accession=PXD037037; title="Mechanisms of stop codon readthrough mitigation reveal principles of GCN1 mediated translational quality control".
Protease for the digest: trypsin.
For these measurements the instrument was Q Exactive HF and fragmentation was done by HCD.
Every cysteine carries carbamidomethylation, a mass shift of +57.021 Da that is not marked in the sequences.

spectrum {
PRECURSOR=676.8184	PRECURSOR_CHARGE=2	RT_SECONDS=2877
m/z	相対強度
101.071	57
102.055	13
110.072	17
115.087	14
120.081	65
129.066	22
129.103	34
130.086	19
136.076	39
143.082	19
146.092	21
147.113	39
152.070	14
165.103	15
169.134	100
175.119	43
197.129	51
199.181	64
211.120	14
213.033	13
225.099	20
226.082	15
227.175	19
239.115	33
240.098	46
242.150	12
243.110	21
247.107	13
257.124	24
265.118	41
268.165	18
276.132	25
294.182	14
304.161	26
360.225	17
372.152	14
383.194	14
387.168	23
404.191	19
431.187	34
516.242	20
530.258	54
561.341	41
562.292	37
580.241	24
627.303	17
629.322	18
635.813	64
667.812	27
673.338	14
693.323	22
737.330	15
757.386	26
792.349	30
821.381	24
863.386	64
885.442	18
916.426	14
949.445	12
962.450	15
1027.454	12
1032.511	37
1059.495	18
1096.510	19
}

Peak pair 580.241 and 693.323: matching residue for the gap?
The match is leucine or isoleucine (L/I): gap 113.082, residue mass 113.084.

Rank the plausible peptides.
QQFQQIM[Oxidation]EER
Confidence in the match: 99%

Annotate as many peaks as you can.
y1 175.12, y2 304.16, y4 580.24, y5 693.32, y6 821.38, y7 949.45, y8 1096.51, b2 257.12, b3 404.19, y4-CH4SO 516.24, y5-CH4SO 629.32, y6-CH4SO 757.39, y7-CH4SO 885.44, y8-CH4SO 1032.51, b2-H2O 239.12, b2-NH3 240.10, b3-NH3 387.17, a1 101.07, p-H2O++ 667.81, imm. E 102.06, imm. F 120.08

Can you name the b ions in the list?
b2 and b3.

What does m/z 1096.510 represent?
It is y8 at m/z 1096.510: the last 8 residues (FQQIMEER), charge 1+.

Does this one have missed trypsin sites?
None.

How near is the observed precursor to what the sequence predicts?
Expected m/z 676.8168; deviation +2.4 ppm.